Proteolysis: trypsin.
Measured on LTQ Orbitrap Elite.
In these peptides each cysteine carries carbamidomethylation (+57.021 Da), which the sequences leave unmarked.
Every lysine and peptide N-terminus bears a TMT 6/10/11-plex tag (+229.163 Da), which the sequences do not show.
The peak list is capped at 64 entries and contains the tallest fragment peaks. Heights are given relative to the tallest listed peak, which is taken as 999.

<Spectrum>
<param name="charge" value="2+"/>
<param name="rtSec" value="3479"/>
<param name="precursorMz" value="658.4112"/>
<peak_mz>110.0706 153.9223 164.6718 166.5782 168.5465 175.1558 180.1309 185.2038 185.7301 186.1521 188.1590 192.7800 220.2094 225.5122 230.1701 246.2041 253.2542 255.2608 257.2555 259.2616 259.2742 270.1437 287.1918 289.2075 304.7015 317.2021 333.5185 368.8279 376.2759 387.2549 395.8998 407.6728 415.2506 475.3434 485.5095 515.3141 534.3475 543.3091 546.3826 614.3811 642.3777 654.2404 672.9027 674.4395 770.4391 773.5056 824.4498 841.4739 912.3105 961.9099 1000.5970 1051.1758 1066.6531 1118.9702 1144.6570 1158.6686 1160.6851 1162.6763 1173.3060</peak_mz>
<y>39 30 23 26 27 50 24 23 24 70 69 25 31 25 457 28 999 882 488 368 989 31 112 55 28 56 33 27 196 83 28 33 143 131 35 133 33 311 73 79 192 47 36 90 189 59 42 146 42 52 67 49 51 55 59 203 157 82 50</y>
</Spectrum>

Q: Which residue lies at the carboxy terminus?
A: Lysine, written K.

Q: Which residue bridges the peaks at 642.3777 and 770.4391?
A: The step is 128.0614; glutamine (Q) has residue mass 128.0586 and matches it.

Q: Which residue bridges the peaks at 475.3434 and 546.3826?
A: For a gap of 71.0392, the match is alanine (A), with residue mass 71.0371.

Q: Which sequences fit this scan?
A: GQQVQAVK, very strong

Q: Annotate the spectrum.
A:
230.1701  intact tag
287.1918  b1
376.2759  y1
387.2549  y5++
415.2506  b2
475.3434  y2
515.3141  y7++
543.3091  b3
546.3826  y3
614.3811  a4
642.3777  b4
674.4395  y4
770.4391  b5
773.5056  y5
824.4498  b6-NH3
841.4739  b6

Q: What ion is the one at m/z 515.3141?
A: Ion: y7++. m/z: 515.3141. Corresponds to the last 7 residues (QQVQAVK), charge 2+.